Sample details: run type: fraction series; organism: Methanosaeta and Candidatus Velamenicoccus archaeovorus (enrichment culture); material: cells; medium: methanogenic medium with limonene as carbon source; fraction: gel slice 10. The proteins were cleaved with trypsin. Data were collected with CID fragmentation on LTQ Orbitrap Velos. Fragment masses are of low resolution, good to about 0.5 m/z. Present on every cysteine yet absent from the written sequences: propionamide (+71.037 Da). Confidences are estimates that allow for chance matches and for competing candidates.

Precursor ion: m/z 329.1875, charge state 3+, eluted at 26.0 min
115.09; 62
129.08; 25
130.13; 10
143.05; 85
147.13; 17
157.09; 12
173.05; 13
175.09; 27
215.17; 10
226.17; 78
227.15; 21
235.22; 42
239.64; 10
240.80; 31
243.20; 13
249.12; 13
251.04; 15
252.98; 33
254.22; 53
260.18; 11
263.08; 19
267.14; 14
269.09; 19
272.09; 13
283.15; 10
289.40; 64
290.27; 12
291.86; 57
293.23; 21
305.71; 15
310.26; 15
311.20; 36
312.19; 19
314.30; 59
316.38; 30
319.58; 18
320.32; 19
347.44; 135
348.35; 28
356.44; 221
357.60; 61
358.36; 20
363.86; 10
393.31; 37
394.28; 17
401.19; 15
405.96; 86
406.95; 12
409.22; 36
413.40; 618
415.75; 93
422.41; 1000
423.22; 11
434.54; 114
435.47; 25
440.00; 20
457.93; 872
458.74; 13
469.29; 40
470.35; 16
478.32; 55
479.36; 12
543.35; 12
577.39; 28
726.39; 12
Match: AAEHVFALK, 99%
Elemental formula: C46H72N12O12
Backbone bonds with an ion: 4 of 8
Precursor neutral mass: 984.541 Da
Annotated peaks:
115.09 → a2
129.08 → y1-18
143.05 → b2
254.22 → b3-18
289.40 → y5^2+
314.30 → y3-17
409.22 → b4
413.40 → y7-18^2+
422.41 → y7^2+
457.93 → y8^2+
478.32 → y4
479.36 → y4 isotope
577.39 → y5